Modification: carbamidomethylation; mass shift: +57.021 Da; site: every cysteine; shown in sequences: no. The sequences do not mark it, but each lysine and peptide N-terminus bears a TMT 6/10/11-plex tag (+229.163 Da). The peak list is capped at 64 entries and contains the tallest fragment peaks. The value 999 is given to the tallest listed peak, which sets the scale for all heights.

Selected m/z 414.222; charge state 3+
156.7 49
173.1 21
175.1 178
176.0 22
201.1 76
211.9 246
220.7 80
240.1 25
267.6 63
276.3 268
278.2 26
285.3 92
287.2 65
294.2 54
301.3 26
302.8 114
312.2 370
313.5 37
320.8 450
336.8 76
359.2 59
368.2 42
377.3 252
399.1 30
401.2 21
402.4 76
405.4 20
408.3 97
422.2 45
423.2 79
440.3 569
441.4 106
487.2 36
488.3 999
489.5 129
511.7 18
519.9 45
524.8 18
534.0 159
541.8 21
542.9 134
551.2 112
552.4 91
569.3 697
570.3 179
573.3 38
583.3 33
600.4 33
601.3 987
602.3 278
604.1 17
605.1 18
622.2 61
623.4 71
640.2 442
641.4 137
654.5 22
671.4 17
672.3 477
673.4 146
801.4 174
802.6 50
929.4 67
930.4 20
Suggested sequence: EEIAEQHR
Confidence in the match: very high
Intensity explained: 85%; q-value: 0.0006; Protein match: Formate acetyltransferase 1 (pflB, P09373); Residues: 222-229; Order not fixed by the main ion series: none
Marked peaks:
y_1: 175.1
y_2: 312.2
y_2^2: 156.7
y_3: 440.3
y_3^2: 220.7
y_4: 569.3
y_4^2: 285.3
y_5: 640.2
y_5^2: 320.8
y_6^2: 377.3
b_1: 359.2
b_2: 488.3
b_3: 601.3
b_4: 672.3
b_4^2: 336.8
b_5: 801.4
b_5^2: 401.2
b_6: 929.4
b_7^2: 534.0
y_3-H2O: 422.2
y_3-NH3: 423.2
y_4-H2O: 551.2
y_4-H2O^2: 276.3
y_5-H2O: 622.2
y_6-H2O^2: 368.2
b_3-H2O: 583.3
a_3: 573.3
precursor-H2O^3: 408.3
y_3 isotope: 441.4
b_2 isotope: 489.5
y_4 isotope: 570.3
b_3 isotope: 602.3
y_5 isotope: 641.4
b_4 isotope: 673.4
b_5 isotope: 802.6
b_6 isotope: 930.4

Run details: Organism(s): Escherichia coli. Sample conditions: strain: DH5-alpha; material: cell lysate digest; medium: LB broth. The enzyme used for digestion was trypsin. These are CID spectra acquired on Orbitrap Fusion. Fragment masses are of low resolution, good to about 0.5 m/z.